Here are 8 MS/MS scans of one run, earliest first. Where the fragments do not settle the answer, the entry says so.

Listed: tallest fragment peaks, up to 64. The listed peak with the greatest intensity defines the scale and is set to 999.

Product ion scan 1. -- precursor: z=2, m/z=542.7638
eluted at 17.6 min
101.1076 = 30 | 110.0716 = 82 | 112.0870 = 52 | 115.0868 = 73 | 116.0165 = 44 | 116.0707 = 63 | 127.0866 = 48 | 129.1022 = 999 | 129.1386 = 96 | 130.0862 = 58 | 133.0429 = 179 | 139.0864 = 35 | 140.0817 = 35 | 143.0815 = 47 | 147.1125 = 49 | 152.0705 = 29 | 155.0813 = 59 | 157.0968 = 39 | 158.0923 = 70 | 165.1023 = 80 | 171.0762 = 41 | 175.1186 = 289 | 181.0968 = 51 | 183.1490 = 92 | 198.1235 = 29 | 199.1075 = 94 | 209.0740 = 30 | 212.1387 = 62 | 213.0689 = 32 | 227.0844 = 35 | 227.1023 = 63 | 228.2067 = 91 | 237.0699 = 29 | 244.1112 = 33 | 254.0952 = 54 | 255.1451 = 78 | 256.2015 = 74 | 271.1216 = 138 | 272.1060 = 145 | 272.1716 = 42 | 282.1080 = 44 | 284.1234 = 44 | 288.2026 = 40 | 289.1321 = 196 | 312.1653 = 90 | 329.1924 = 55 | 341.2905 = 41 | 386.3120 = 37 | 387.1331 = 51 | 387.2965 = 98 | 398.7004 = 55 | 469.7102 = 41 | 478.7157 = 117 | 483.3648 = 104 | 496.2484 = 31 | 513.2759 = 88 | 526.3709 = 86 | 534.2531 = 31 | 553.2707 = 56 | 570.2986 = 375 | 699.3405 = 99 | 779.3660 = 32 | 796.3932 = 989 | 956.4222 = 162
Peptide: KC[Carbamidomethyl]PEGP[Oxidation]AGPR
Confidence: likely
Peak assignments:
101.1076 = 30 a1 | 110.0716 = 82 unassigned | 112.0870 = 52 imm(R-NH3) | 115.0868 = 73 unassigned | 116.0165 = 44 unassigned | 116.0707 = 63 unassigned | 127.0866 = 48 int. GP-CO | 129.1022 = 999 unassigned | 129.1386 = 96 unassigned | 130.0862 = 58 unassigned | 133.0429 = 179 imm(C(cam)) | 139.0864 = 35 unassigned | 140.0817 = 35 unassigned | 143.0815 = 47 int. GP[Oxidation]-CO | 147.1125 = 49 unassigned | 152.0705 = 29 unassigned | 155.0813 = 59 int. GP | 157.0968 = 39 unassigned | 158.0923 = 70 y1-NH3 | 165.1023 = 80 unassigned | 171.0762 = 41 int. GP[Oxidation] | 175.1186 = 289 y1 | 181.0968 = 51 unassigned | 183.1490 = 92 unassigned | 198.1235 = 29 unassigned | 199.1075 = 94 int. PE-CO | 209.0740 = 30 unassigned | 212.1387 = 62 unassigned | 213.0689 = 32 unassigned | 227.0844 = 35 unassigned | 227.1023 = 63 int. PE | 228.2067 = 91 unassigned | 237.0699 = 29 unassigned | 244.1112 = 33 unassigned | 254.0952 = 54 unassigned | 255.1451 = 78 y2-NH3 | 256.2015 = 74 unassigned | 271.1216 = 138 b2-H2O | 272.1060 = 145 b2-NH3 | 272.1716 = 42 y2 | 282.1080 = 44 unassigned | 284.1234 = 44 int. PEG | 288.2026 = 40 unassigned | 289.1321 = 196 b2 | 312.1653 = 90 y3-NH3 | 329.1924 = 55 y3 | 341.2905 = 41 unassigned | 386.3120 = 37 unassigned | 387.1331 = 51 int. C[Carbamidomethyl]PE | 387.2965 = 98 unassigned | 398.7004 = 55 y8(2+) | 469.7102 = 41 y9-H2O(2+) | 478.7157 = 117 y9(2+) | 483.3648 = 104 unassigned | 496.2484 = 31 y5-NH3 | 513.2759 = 88 y5 | 526.3709 = 86 unassigned | 534.2531 = 31 precursor-NH3(2+) | 553.2707 = 56 y6-NH3 | 570.2986 = 375 y6 | 699.3405 = 99 y7 | 779.3660 = 32 y8-NH3 | 796.3932 = 989 y8 | 956.4222 = 162 y9

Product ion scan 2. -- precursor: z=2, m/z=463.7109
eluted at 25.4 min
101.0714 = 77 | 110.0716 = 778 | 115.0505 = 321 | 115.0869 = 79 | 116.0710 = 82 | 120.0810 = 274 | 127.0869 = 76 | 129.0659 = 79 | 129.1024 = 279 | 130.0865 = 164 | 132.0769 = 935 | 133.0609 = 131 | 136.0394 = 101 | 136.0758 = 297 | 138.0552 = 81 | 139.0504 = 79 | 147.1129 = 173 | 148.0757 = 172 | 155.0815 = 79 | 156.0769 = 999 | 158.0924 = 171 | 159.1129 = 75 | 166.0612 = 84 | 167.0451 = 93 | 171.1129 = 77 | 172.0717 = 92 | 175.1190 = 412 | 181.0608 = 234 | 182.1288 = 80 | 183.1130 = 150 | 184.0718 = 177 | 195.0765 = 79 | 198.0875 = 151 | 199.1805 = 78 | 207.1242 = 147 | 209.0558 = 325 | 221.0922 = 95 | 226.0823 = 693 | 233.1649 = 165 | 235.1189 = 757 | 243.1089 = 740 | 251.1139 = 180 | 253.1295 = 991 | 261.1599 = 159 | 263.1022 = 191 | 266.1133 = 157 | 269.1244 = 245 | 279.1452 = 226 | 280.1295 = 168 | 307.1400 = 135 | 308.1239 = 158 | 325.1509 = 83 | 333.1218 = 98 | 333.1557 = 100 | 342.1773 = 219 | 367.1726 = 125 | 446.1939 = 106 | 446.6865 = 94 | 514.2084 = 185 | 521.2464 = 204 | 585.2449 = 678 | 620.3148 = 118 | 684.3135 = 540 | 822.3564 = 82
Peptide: NQVAM[Oxidation]NPH
Confidence: confident
Peak assignments:
101.0714 = 77 imm(Q) | 110.0716 = 778 imm(H) | 115.0505 = 321 unassigned | 115.0869 = 79 unassigned | 116.0710 = 82 unassigned | 120.0810 = 274 unassigned | 127.0869 = 76 unassigned | 129.0659 = 79 unassigned | 129.1024 = 279 unassigned | 130.0865 = 164 unassigned | 132.0769 = 935 unassigned | 133.0609 = 131 unassigned | 136.0394 = 101 unassigned | 136.0758 = 297 unassigned | 138.0552 = 81 unassigned | 139.0504 = 79 unassigned | 147.1129 = 173 unassigned | 148.0757 = 172 unassigned | 155.0815 = 79 unassigned | 156.0769 = 999 y1 | 158.0924 = 171 unassigned | 159.1129 = 75 unassigned | 166.0612 = 84 unassigned | 167.0451 = 93 unassigned | 171.1129 = 77 unassigned | 172.0717 = 92 unassigned | 175.1190 = 412 unassigned | 181.0608 = 234 unassigned | 182.1288 = 80 unassigned | 183.1130 = 150 unassigned | 184.0718 = 177 unassigned | 195.0765 = 79 unassigned | 198.0875 = 151 unassigned | 199.1805 = 78 unassigned | 207.1242 = 147 unassigned | 209.0558 = 325 unassigned | 221.0922 = 95 unassigned | 226.0823 = 693 b2-NH3 | 233.1649 = 165 unassigned | 235.1189 = 757 y2-H2O | 243.1089 = 740 b2 | 251.1139 = 180 unassigned | 253.1295 = 991 y2 | 261.1599 = 159 unassigned | 263.1022 = 191 unassigned | 266.1133 = 157 unassigned | 269.1244 = 245 unassigned | 279.1452 = 226 unassigned | 280.1295 = 168 unassigned | 307.1400 = 135 unassigned | 308.1239 = 158 unassigned | 325.1509 = 83 b3-NH3 | 333.1218 = 98 int. AM[Oxidation]N | 333.1557 = 100 unassigned | 342.1773 = 219 b3 | 367.1726 = 125 y3 | 446.1939 = 106 unassigned | 446.6865 = 94 unassigned | 514.2084 = 185 y4 | 521.2464 = 204 y5-CH4SO | 585.2449 = 678 y5 | 620.3148 = 118 y6-CH4SO | 684.3135 = 540 y6 | 822.3564 = 82 unassigned

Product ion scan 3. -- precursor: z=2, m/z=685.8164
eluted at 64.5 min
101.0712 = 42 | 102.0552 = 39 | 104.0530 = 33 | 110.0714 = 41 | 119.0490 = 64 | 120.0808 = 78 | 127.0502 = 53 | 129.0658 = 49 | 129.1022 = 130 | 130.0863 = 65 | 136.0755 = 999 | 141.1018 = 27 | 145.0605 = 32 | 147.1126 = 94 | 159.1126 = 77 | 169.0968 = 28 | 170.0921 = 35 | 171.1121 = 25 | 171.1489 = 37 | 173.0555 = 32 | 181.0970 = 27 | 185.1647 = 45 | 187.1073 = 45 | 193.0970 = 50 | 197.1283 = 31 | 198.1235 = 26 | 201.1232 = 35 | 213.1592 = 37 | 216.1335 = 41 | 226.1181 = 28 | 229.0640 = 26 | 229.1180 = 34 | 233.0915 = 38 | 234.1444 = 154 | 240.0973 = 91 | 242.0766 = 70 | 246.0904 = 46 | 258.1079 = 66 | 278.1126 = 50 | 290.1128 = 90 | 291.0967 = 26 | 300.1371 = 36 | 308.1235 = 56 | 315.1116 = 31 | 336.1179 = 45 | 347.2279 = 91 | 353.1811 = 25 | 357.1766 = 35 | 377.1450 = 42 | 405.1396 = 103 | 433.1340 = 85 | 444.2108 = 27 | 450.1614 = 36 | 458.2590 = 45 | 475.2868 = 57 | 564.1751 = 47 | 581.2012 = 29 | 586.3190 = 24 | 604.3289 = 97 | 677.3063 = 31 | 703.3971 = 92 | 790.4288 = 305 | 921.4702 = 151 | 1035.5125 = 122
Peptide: N[Deamidated]GYNMSVEQLSK
Confidence: confident
Peak assignments:
101.0712 = 42 imm(Q) | 102.0552 = 39 imm(E) | 104.0530 = 33 imm(M) | 110.0714 = 41 unassigned | 119.0490 = 64 unassigned | 120.0808 = 78 unassigned | 127.0502 = 53 unassigned | 129.0658 = 49 unassigned | 129.1022 = 130 y1-H2O | 130.0863 = 65 y1-NH3 | 136.0755 = 999 imm(Y) | 141.1018 = 27 unassigned | 145.0605 = 32 a2 | 147.1126 = 94 y1 | 159.1126 = 77 int. SV-CO | 169.0968 = 28 int. SV-H2O | 170.0921 = 35 unassigned | 171.1121 = 25 unassigned | 171.1489 = 37 unassigned | 173.0555 = 32 b2 | 181.0970 = 27 unassigned | 185.1647 = 45 unassigned | 187.1073 = 45 int. SV | 193.0970 = 50 unassigned | 197.1283 = 31 unassigned | 198.1235 = 26 unassigned | 201.1232 = 35 int. LS | 213.1592 = 37 unassigned | 216.1335 = 41 y2-H2O | 226.1181 = 28 unassigned | 229.0640 = 26 unassigned | 229.1180 = 34 int. VE | 233.0915 = 38 unassigned | 234.1444 = 154 y2 | 240.0973 = 91 int. EQ-H2O | 242.0766 = 70 unassigned | 246.0904 = 46 int. NM | 258.1079 = 66 int. EQ | 278.1126 = 50 int. YN | 290.1128 = 90 unassigned | 291.0967 = 26 unassigned | 300.1371 = 36 unassigned | 308.1235 = 56 a3 | 315.1116 = 31 unassigned | 336.1179 = 45 b3 | 347.2279 = 91 y3 | 353.1811 = 25 unassigned | 357.1766 = 35 int. VEQ | 377.1450 = 42 unassigned | 405.1396 = 103 unassigned | 433.1340 = 85 b4-NH3 | 444.2108 = 27 int. SVEQ | 450.1614 = 36 b4 | 458.2590 = 45 y4-NH3 | 475.2868 = 57 y4 | 564.1751 = 47 b5-NH3 | 581.2012 = 29 b5 | 586.3190 = 24 y5-H2O | 604.3289 = 97 y5 | 677.3063 = 31 precursor-NH3(2+) | 703.3971 = 92 y6 | 790.4288 = 305 y7 | 921.4702 = 151 y8 | 1035.5125 = 122 y9

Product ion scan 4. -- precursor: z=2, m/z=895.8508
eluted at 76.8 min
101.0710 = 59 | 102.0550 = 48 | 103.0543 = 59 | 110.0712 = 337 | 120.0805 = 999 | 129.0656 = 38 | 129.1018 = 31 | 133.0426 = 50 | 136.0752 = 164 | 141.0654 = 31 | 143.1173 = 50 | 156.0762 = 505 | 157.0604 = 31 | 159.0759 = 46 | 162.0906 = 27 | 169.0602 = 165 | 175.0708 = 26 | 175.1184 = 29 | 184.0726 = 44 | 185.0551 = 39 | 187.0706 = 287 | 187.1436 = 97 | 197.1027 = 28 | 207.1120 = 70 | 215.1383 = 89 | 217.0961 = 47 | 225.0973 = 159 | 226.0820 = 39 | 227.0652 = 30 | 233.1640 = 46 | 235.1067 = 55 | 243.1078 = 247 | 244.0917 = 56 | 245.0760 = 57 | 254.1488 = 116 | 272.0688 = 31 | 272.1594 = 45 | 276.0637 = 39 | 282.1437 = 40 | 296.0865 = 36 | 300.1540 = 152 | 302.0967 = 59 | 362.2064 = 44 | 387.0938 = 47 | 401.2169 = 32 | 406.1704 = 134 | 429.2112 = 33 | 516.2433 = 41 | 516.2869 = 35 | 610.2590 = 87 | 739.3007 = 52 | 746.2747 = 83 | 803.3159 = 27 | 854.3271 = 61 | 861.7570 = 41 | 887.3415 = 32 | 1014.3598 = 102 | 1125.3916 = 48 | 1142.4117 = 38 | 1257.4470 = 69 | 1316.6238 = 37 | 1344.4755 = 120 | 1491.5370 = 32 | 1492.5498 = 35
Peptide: EGIFSDQC[Carbamidomethyl]DEGFYSH
Confidence: confident
Peak assignments:
101.0710 = 59 imm(Q) | 102.0550 = 48 a1 | 103.0543 = 59 unassigned | 110.0712 = 337 imm(H) | 120.0805 = 999 imm(F) | 129.0656 = 38 unassigned | 129.1018 = 31 unassigned | 133.0426 = 50 imm(C(cam)) | 136.0752 = 164 imm(Y) | 141.0654 = 31 unassigned | 143.1173 = 50 unassigned | 156.0762 = 505 y1 | 157.0604 = 31 unassigned | 159.0759 = 46 a2 | 162.0906 = 27 unassigned | 169.0602 = 165 b2-H2O | 175.0708 = 26 unassigned | 175.1184 = 29 unassigned | 184.0726 = 44 unassigned | 185.0551 = 39 unassigned | 187.0706 = 287 b2 | 187.1436 = 97 unassigned | 197.1027 = 28 unassigned | 207.1120 = 70 int. FS-CO | 215.1383 = 89 unassigned | 217.0961 = 47 int. FS-H2O | 225.0973 = 159 y2-H2O | 226.0820 = 39 unassigned | 227.0652 = 30 int. DE-H2O | 233.1640 = 46 unassigned | 235.1067 = 55 int. FS | 243.1078 = 247 y2 | 244.0917 = 56 int. DQ | 245.0760 = 57 int. DE | 254.1488 = 116 unassigned | 272.0688 = 31 unassigned | 272.1594 = 45 a3 | 276.0637 = 39 int. C[Carbamidomethyl]D | 282.1437 = 40 b3-H2O | 296.0865 = 36 unassigned | 300.1540 = 152 b3 | 302.0967 = 59 int. DEG | 362.2064 = 44 unassigned | 387.0938 = 47 unassigned | 401.2169 = 32 unassigned | 406.1704 = 134 y3 | 429.2112 = 33 b4-H2O | 516.2433 = 41 b5-H2O | 516.2869 = 35 unassigned | 610.2590 = 87 y5 | 739.3007 = 52 y6 | 746.2747 = 83 y12(2+) | 803.3159 = 27 unassigned | 854.3271 = 61 y7 | 861.7570 = 41 unassigned | 887.3415 = 32 precursor-NH3(2+) | 1014.3598 = 102 y8 | 1125.3916 = 48 y9-NH3 | 1142.4117 = 38 y9 | 1257.4470 = 69 y10 | 1316.6238 = 37 unassigned | 1344.4755 = 120 y11 | 1491.5370 = 32 y12 | 1492.5498 = 35 y12+i

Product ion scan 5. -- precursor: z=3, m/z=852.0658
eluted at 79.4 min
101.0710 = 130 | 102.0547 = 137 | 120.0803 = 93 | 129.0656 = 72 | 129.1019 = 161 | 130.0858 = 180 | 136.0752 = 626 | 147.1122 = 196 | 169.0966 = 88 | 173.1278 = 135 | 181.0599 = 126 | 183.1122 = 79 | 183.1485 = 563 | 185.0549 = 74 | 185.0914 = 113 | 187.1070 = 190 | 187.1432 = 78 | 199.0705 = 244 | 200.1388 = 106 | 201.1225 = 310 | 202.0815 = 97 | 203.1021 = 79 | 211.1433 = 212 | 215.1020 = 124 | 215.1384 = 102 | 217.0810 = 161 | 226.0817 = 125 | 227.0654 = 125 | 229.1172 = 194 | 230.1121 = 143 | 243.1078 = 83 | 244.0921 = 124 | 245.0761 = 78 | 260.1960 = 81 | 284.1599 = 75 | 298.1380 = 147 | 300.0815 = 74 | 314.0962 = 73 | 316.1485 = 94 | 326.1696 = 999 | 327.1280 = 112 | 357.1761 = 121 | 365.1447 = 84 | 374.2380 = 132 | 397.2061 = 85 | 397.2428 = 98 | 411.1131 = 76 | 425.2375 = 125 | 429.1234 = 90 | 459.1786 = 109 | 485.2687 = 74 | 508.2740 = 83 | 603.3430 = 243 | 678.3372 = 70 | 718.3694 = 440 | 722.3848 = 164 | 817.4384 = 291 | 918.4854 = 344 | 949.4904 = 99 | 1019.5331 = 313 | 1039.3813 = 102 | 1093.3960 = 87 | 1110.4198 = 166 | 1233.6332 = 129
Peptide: VEDDSESNYAPIDVTTVDTQNIK as its M+1 isotope
Confidence: confident
Peak assignments:
101.0710 = 130 imm(Q) | 102.0547 = 137 imm(E) | 120.0803 = 93 unassigned | 129.0656 = 72 unassigned | 129.1019 = 161 y1-H2O | 130.0858 = 180 y1-NH3 | 136.0752 = 626 imm(Y) | 147.1122 = 196 y1 | 169.0966 = 88 int. AP | 173.1278 = 135 unassigned | 181.0599 = 126 unassigned | 183.1122 = 79 unassigned | 183.1485 = 563 int. PI-CO | 185.0549 = 74 unassigned | 185.0914 = 113 int. TT-H2O | 187.1070 = 190 int. DV-CO | 187.1432 = 78 unassigned | 199.0705 = 244 int. SE-H2O | 200.1388 = 106 unassigned | 201.1225 = 310 a2 | 202.0815 = 97 int. SN | 203.1021 = 79 int. TT | 211.1433 = 212 int. PI | 215.1020 = 124 int. DV | 215.1384 = 102 unassigned | 217.0810 = 161 int. SE | 226.0817 = 125 unassigned | 227.0654 = 125 int. ED-H2O | 229.1172 = 194 b2 | 230.1121 = 143 int. TQ | 243.1078 = 83 int. QN | 244.0921 = 124 unassigned | 245.0761 = 78 int. ED | 260.1960 = 81 y2 | 284.1599 = 75 unassigned | 298.1380 = 147 unassigned | 300.0815 = 74 unassigned | 314.0962 = 73 unassigned | 316.1485 = 94 a3 | 326.1696 = 999 int. PID | 327.1280 = 112 unassigned | 357.1761 = 121 unassigned | 365.1447 = 84 int. SNY | 374.2380 = 132 y3 | 397.2061 = 85 int. APID | 397.2428 = 98 unassigned | 411.1131 = 76 unassigned | 425.2375 = 125 int. PIDV | 429.1234 = 90 unassigned | 459.1786 = 109 int. DTQN | 485.2687 = 74 y4-NH3 | 508.2740 = 83 unassigned | 603.3430 = 243 y5 | 678.3372 = 70 unassigned | 718.3694 = 440 y6 | 722.3848 = 164 y13(2+) | 817.4384 = 291 y7 | 918.4854 = 344 y8 | 949.4904 = 99 unassigned | 1019.5331 = 313 y9 | 1039.3813 = 102 b9 | 1093.3960 = 87 b10-NH3 | 1110.4198 = 166 b10 | 1233.6332 = 129 y11

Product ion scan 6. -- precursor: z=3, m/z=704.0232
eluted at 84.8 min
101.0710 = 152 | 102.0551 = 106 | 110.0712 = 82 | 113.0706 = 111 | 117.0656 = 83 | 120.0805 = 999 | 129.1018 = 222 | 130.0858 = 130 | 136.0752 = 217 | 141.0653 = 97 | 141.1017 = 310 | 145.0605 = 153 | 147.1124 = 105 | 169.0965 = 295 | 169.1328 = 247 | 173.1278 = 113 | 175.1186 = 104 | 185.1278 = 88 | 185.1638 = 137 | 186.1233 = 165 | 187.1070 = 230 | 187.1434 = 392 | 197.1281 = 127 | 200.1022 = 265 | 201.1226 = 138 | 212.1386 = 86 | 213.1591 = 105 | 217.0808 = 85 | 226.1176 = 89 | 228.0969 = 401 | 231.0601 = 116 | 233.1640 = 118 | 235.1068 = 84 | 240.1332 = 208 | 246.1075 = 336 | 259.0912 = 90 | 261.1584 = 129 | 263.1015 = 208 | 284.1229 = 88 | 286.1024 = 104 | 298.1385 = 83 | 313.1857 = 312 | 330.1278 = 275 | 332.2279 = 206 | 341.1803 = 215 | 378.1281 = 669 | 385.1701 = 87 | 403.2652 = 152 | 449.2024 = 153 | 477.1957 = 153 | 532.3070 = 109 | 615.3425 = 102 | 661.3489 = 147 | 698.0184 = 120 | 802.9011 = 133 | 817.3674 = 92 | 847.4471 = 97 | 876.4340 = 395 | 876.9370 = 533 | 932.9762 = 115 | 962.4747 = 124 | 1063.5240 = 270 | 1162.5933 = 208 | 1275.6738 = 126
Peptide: SGTIFDDVIVTDSVEEAK[Carbamidomethyl]K
Confidence: probable
Peak assignments:
101.0710 = 152 unassigned | 102.0551 = 106 imm(E) | 110.0712 = 82 unassigned | 113.0706 = 111 unassigned | 117.0656 = 83 a2 | 120.0805 = 999 imm(F) | 129.1018 = 222 y1-H2O | 130.0858 = 130 y1-NH3 | 136.0752 = 217 unassigned | 141.0653 = 97 unassigned | 141.1017 = 310 unassigned | 145.0605 = 153 b2 | 147.1124 = 105 y1 | 169.0965 = 295 unassigned | 169.1328 = 247 unassigned | 173.1278 = 113 unassigned | 175.1186 = 104 unassigned | 185.1278 = 88 unassigned | 185.1638 = 137 unassigned | 186.1233 = 165 unassigned | 187.1070 = 230 unassigned | 187.1434 = 392 unassigned | 197.1281 = 127 unassigned | 200.1022 = 265 unassigned | 201.1226 = 138 unassigned | 212.1386 = 86 unassigned | 213.1591 = 105 unassigned | 217.0808 = 85 unassigned | 226.1176 = 89 unassigned | 228.0969 = 401 b3-H2O | 231.0601 = 116 unassigned | 233.1640 = 118 unassigned | 235.1068 = 84 unassigned | 240.1332 = 208 unassigned | 246.1075 = 336 b3 | 259.0912 = 90 unassigned | 261.1584 = 129 unassigned | 263.1015 = 208 unassigned | 284.1229 = 88 unassigned | 286.1024 = 104 unassigned | 298.1385 = 83 unassigned | 313.1857 = 312 unassigned | 330.1278 = 275 int. DDV | 332.2279 = 206 y2 | 341.1803 = 215 b4-H2O | 378.1281 = 669 int. FDD | 385.1701 = 87 unassigned | 403.2652 = 152 y3 | 449.2024 = 153 unassigned | 477.1957 = 153 int. FDDV | 532.3070 = 109 y4 | 615.3425 = 102 unassigned | 661.3489 = 147 y5 | 698.0184 = 120 precursor-H2O(3+) | 802.9011 = 133 y14(2+) | 817.3674 = 92 b8-H2O | 847.4471 = 97 y7 | 876.4340 = 395 y15(2+) | 876.9370 = 533 y15(2+)+i | 932.9762 = 115 y16(2+) | 962.4747 = 124 y8 | 1063.5240 = 270 y9 | 1162.5933 = 208 y10 | 1275.6738 = 126 y11

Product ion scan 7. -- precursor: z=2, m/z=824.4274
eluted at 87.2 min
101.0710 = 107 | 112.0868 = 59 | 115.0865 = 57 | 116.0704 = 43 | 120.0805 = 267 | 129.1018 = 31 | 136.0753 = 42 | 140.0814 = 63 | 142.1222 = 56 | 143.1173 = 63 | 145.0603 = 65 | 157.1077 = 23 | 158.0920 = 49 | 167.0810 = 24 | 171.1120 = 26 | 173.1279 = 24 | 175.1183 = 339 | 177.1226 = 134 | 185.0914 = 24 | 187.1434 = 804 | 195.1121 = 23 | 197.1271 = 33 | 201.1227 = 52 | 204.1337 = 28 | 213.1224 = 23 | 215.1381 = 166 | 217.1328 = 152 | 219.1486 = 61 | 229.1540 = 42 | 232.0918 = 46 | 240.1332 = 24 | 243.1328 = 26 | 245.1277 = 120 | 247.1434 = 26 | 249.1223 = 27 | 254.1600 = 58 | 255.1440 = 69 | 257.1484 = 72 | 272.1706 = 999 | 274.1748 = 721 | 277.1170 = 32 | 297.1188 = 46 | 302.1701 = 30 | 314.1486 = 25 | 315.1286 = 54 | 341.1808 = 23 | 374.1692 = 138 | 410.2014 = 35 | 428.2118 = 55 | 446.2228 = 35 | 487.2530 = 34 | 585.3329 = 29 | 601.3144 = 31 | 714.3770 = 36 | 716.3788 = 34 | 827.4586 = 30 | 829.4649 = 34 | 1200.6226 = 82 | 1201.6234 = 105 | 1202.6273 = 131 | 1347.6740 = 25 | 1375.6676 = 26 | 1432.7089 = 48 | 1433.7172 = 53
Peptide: TISGSPFEIEVVDPR as its M+2 isotope
Confidence: confident
Peak assignments:
101.0710 = 107 unassigned | 112.0868 = 59 imm(R-NH3) | 115.0865 = 57 unassigned | 116.0704 = 43 unassigned | 120.0805 = 267 imm(F) | 129.1018 = 31 unassigned | 136.0753 = 42 unassigned | 140.0814 = 63 unassigned | 142.1222 = 56 unassigned | 143.1173 = 63 unassigned | 145.0603 = 65 int. SG | 157.1077 = 23 y1-H2O | 158.0920 = 49 y1-NH3 | 167.0810 = 24 int. SP-H2O | 171.1120 = 26 unassigned | 173.1279 = 24 int. IS-CO | 175.1183 = 339 y1 | 177.1226 = 134 unassigned | 185.0914 = 24 int. SP | 187.1434 = 804 a2 | 195.1121 = 23 unassigned | 197.1271 = 33 b2-H2O | 201.1227 = 52 int. IS | 204.1337 = 28 unassigned | 213.1224 = 23 unassigned | 215.1381 = 166 b2 | 217.1328 = 152 int. PF-CO | 219.1486 = 61 unassigned | 229.1540 = 42 unassigned | 232.0918 = 46 int. SGS | 240.1332 = 24 unassigned | 243.1328 = 26 int. EI | 245.1277 = 120 int. PF | 247.1434 = 26 unassigned | 249.1223 = 27 int. FE-CO | 254.1600 = 58 y2-H2O | 255.1440 = 69 y2-NH3 | 257.1484 = 72 unassigned | 272.1706 = 999 y2 | 274.1748 = 721 a3 | 277.1170 = 32 int. FE | 297.1188 = 46 unassigned | 302.1701 = 30 b3 | 314.1486 = 25 unassigned | 315.1286 = 54 unassigned | 341.1808 = 23 b4-H2O | 374.1692 = 138 int. PFE | 410.2014 = 35 unassigned | 428.2118 = 55 b5-H2O | 446.2228 = 35 b5 | 487.2530 = 34 int. PFEI | 585.3329 = 29 y5 | 601.3144 = 31 unassigned | 714.3770 = 36 y6 | 716.3788 = 34 unassigned | 827.4586 = 30 y7 | 829.4649 = 34 unassigned | 1200.6226 = 82 y10 | 1201.6234 = 105 y10+i | 1202.6273 = 131 y10+2i | 1347.6740 = 25 unassigned | 1375.6676 = 26 unassigned | 1432.7089 = 48 unassigned | 1433.7172 = 53 unassigned

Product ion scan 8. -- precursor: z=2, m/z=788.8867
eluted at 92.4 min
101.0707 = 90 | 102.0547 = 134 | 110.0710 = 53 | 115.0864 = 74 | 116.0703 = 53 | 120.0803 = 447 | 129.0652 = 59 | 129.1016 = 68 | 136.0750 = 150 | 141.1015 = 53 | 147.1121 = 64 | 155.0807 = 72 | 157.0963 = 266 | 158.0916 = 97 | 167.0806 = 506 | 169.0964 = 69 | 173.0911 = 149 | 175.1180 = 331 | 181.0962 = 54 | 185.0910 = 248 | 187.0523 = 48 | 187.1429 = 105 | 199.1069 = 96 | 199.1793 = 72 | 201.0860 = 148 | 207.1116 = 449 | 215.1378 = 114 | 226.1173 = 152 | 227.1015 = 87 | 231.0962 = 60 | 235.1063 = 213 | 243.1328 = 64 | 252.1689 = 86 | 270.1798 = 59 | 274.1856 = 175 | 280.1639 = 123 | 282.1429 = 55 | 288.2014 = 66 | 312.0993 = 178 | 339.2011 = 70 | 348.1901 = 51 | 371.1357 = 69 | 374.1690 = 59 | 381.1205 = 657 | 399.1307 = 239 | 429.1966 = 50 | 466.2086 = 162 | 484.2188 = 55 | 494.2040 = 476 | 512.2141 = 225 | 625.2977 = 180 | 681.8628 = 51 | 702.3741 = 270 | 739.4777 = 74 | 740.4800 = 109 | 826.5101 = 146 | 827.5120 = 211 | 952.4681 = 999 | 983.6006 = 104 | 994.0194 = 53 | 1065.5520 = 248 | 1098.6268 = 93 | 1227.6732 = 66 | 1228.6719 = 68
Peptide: C[Pyro-carbamidomethyl]APSLIYSPTTEVR
Confidence: likely
Peak assignments:
101.0707 = 90 unassigned | 102.0547 = 134 imm(E) | 110.0710 = 53 unassigned | 115.0864 = 74 unassigned | 116.0703 = 53 unassigned | 120.0803 = 447 unassigned | 129.0652 = 59 unassigned | 129.1016 = 68 unassigned | 136.0750 = 150 imm(Y) | 141.1015 = 53 int. AP-CO | 147.1121 = 64 unassigned | 155.0807 = 72 unassigned | 157.0963 = 266 int. PS-CO | 158.0916 = 97 y1-NH3 | 167.0806 = 506 int. PS-H2O | 169.0964 = 69 int. AP | 173.0911 = 149 unassigned | 175.1180 = 331 y1 | 181.0962 = 54 int. PT-H2O | 185.0910 = 248 int. PS | 187.0523 = 48 a2 | 187.1429 = 105 unassigned | 199.1069 = 96 int. PT | 199.1793 = 72 unassigned | 201.0860 = 148 unassigned | 207.1116 = 449 unassigned | 215.1378 = 114 unassigned | 226.1173 = 152 unassigned | 227.1015 = 87 unassigned | 231.0962 = 60 int. TE | 235.1063 = 213 unassigned | 243.1328 = 64 unassigned | 252.1689 = 86 unassigned | 270.1798 = 59 unassigned | 274.1856 = 175 y2 | 280.1639 = 123 unassigned | 282.1429 = 55 unassigned | 288.2014 = 66 unassigned | 312.0993 = 178 b3 | 339.2011 = 70 unassigned | 348.1901 = 51 unassigned | 371.1357 = 69 a4 | 374.1690 = 59 unassigned | 381.1205 = 657 b4-H2O | 399.1307 = 239 b4 | 429.1966 = 50 int. PTTE | 466.2086 = 162 unassigned | 484.2188 = 55 a5 | 494.2040 = 476 b5-H2O | 512.2141 = 225 b5 | 625.2977 = 180 b6 | 681.8628 = 51 y12(2+) | 702.3741 = 270 y6 | 739.4777 = 74 unassigned | 740.4800 = 109 unassigned | 826.5101 = 146 unassigned | 827.5120 = 211 unassigned | 952.4681 = 999 y8 | 983.6006 = 104 unassigned | 994.0194 = 53 unassigned | 1065.5520 = 248 y9 | 1098.6268 = 93 unassigned | 1227.6732 = 66 unassigned | 1228.6719 = 68 unassigned

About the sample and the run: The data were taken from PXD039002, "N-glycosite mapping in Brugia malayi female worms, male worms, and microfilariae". Sample organism: Brugia malayi. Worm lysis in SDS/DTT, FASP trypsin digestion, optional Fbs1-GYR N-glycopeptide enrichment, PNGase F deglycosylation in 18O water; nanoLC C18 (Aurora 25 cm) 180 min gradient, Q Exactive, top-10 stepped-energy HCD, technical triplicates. Enzymatic digestion was performed using trypsin. The mass spectrometer used was Q Exactive, with HCD as the fragmentation method.